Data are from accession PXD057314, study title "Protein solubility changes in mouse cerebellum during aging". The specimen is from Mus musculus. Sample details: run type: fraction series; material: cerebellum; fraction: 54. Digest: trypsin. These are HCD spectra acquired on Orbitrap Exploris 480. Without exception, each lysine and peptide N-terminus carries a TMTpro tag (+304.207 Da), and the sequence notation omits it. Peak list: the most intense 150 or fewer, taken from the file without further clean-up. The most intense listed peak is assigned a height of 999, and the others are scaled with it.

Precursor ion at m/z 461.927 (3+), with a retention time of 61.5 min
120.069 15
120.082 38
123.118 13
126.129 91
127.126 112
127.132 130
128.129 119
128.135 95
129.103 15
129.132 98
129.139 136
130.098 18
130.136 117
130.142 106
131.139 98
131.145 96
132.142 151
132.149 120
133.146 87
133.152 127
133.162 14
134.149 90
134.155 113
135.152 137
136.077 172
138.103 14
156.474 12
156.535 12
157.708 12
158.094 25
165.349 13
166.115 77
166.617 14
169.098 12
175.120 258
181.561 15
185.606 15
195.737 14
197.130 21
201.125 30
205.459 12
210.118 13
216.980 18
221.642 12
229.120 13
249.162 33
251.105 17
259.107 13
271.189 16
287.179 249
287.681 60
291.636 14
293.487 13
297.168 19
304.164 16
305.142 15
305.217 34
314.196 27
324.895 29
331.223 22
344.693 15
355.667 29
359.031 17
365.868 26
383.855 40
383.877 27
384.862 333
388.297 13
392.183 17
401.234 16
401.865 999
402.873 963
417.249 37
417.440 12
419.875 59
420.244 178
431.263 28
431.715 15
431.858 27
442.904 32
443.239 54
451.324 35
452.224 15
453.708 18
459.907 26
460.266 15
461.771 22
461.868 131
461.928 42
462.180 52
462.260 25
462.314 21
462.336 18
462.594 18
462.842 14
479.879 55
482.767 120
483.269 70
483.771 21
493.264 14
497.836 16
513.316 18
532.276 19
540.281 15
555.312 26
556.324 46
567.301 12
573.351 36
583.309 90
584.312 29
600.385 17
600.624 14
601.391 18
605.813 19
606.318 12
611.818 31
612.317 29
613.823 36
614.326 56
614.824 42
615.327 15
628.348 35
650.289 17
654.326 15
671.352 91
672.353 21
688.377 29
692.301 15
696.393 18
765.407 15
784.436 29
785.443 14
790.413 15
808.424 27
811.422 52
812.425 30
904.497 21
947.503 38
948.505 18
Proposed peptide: DYLDLERR
Conf.: 99%
Modifications: only the fixed ones
Chemical formula: C54[13C]7H99N15[15N]2O19
Backbone bonds with an ion: 7 of 7
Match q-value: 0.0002
From protein: Protein HEXIM2 (Hexim2, Q3TVI4)
Protein positions: 215-222
Ions assigned: 175.120 y1 | 331.223 y2 | 166.115 y2++ | 460.266 y3 | 573.351 y4 | 287.179 y4++ | 688.377 y5 | 344.693 y5++ | 401.234 y6++ | 482.767 y7++ | 420.244 b1 | 583.309 b2 | 696.393 b3 | 811.422 b4 | 158.094 y1-NH3 | 314.196 y2-NH3 | 443.239 y3-NH3 | 556.324 y4-NH3 | 671.352 y5-NH3 | 784.436 y6-NH3 | 947.503 y7-NH3 | 555.312 a2 | 461.928 prec+++ | 392.183 int. YLD | 136.077 imm(Y) | 305.217 intact tag | 126.129 reporter ion | 127.126 reporter ion | 127.132 reporter ion | 128.129 reporter ion | 128.135 reporter ion | 129.132 reporter ion | 129.139 reporter ion | 130.136 reporter ion | 130.142 reporter ion | 131.139 reporter ion | 131.145 reporter ion | 132.142 reporter ion | 132.149 reporter ion | 133.146 reporter ion | 133.152 reporter ion | 134.149 reporter ion | 134.155 reporter ion | 135.152 reporter ion | 166.617 y2++ isotope | 287.681 y4++ isotope | 462.260 prec+++ isotope | 462.594 prec+++ 2nd isotope | 483.269 y7++ isotope | 483.771 y7++ 2nd isotope | 584.312 b2 isotope | 672.353 y5-NH3 isotope | 785.443 y6-NH3 isotope | 812.425 b4 isotope | 948.505 y7-NH3 isotope